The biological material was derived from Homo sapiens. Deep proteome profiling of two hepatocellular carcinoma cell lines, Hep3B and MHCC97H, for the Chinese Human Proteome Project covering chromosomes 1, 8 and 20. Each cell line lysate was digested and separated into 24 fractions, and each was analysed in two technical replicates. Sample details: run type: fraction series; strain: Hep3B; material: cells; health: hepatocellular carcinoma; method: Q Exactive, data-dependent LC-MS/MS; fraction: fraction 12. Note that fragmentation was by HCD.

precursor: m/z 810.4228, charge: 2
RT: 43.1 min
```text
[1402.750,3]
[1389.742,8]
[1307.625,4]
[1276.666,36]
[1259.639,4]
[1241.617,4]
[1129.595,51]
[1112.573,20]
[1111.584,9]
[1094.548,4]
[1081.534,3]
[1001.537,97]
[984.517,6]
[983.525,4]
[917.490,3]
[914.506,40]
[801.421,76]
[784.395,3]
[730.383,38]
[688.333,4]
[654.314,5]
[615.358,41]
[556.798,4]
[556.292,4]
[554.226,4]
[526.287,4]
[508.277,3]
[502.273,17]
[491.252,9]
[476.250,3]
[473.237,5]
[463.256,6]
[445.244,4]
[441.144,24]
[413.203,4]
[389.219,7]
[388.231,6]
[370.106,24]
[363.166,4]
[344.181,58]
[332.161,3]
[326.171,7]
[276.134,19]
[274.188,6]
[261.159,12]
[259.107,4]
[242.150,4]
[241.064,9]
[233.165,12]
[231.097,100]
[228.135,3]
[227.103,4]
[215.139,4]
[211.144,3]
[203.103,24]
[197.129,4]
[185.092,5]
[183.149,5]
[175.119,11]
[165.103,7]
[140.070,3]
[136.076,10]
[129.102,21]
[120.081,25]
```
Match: TELFQSLADLNNVR
Certainty: 0.99
Cleavages seen: 12 of 13 | Protein match: Utrophin (UTRN, P46939) | Protein's organism: Homo sapiens
Fragment annotation:
```text
[1402.750,3] <n/a>
[1389.742,8] <y12>
[1307.625,4] <n/a>
[1276.666,36] <y11>
[1259.639,4] <y11-NH3>
[1241.617,4] <n/a>
[1129.595,51] <y10>
[1112.573,20] <y10-NH3>
[1111.584,9] <y10-H2O>
[1094.548,4] <n/a>
[1081.534,3] <n/a>
[1001.537,97] <y9>
[984.517,6] <y9-NH3>
[983.525,4] <y9-H2O>
[917.490,3] <n/a>
[914.506,40] <y8>
[801.421,76] <y7>
[784.395,3] <y7-NH3>
[730.383,38] <y6>
[688.333,4] <b6-H2O>
[654.314,5] <n/a>
[615.358,41] <y5>
[556.798,4] <y10-H2O++ isotope>
[556.292,4] <y10-H2O++>
[554.226,4] <n/a>
[526.287,4] <n/a>
[508.277,3] <n/a>
[502.273,17] <y4>
[491.252,9] <b4>
[476.250,3] <LFQS internal>
[473.237,5] <b4-H2O>
[463.256,6] <a4>
[445.244,4] <n/a>
[441.144,24] <n/a>
[413.203,4] <n/a>
[389.219,7] <LFQ internal>
[388.231,6] <y3>
[370.106,24] <n/a>
[363.166,4] <FQS internal>
[344.181,58] <b3>
[332.161,3] <n/a>
[326.171,7] <b3-H2O>
[276.134,19] <FQ internal>
[274.188,6] <y2>
[261.159,12] <LF internal>
[259.107,4] <n/a>
[242.150,4] <n/a>
[241.064,9] <n/a>
[233.165,12] <LF-CO internal>
[231.097,100] <b2>
[228.135,3] <LN internal>
[227.103,4] <n/a>
[215.139,4] <n/a>
[211.144,3] <n/a>
[203.103,24] <a2>
[197.129,4] <n/a>
[185.092,5] <n/a>
[183.149,5] <n/a>
[175.119,11] <y1>
[165.103,7] <n/a>
[140.070,3] <n/a>
[136.076,10] <n/a>
[129.102,21] <n/a>
[120.081,25] <imm F>
```